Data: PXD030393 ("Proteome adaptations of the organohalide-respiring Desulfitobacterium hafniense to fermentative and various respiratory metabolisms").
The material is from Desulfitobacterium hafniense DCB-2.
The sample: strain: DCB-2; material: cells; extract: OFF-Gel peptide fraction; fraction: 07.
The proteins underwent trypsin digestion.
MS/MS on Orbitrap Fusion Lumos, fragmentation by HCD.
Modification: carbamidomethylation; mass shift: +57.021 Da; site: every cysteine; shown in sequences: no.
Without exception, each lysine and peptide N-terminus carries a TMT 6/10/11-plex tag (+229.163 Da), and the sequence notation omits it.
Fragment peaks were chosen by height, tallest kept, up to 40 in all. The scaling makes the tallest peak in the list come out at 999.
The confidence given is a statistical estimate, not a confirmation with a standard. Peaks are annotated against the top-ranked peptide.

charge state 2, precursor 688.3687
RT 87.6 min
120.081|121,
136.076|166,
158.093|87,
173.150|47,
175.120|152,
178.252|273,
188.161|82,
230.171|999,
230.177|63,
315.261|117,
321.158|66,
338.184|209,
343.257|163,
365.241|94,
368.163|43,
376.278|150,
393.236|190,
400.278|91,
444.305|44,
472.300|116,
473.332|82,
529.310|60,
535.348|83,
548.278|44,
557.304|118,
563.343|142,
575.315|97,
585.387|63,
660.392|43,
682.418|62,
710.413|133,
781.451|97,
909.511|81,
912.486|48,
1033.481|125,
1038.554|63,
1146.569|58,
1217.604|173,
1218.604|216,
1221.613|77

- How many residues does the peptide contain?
  Peptide length = 9 residues.

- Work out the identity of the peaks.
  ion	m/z
y1 +R	175.120
y2 +Y	338.184
y8	1033.481
b1 +L	343.257
b2 +G	400.278
b3 +Y	563.343
b4 +F	710.413
b5 +A	781.451
b6 +Q	909.511
b7 +E	1038.554
y1-NH3	158.093
y2-NH3	321.158
a1	315.261
a3	535.348
a4	682.418
internal GYF	368.163
imm(F)	120.081
imm(Y)	136.076
intact tag	230.171

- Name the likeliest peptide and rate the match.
  LGYFAQEYR
Est. probability: 99%

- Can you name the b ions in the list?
  b1, b2, b3, b4, b5, b6 and b7.

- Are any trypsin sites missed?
  It has none.